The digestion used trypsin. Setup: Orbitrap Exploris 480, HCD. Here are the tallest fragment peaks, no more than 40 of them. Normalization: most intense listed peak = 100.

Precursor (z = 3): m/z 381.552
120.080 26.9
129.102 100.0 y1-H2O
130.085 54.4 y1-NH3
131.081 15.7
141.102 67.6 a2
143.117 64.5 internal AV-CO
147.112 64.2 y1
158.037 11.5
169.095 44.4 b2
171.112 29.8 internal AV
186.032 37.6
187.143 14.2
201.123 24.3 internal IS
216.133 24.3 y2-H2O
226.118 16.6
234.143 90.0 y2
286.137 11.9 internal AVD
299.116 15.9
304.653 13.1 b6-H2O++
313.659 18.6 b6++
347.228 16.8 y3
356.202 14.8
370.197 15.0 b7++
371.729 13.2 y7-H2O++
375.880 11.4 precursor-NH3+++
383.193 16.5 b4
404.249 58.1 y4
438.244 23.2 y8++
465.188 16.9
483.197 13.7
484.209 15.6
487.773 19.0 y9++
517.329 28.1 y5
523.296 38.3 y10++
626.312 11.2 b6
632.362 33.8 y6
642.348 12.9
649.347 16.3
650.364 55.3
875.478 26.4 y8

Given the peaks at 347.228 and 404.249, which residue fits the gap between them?
Observed difference: 57.021. Matching residue: glycine (G). Residue mass: 57.021.

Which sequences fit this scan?
PAVDKDLGISK (very high, 99%)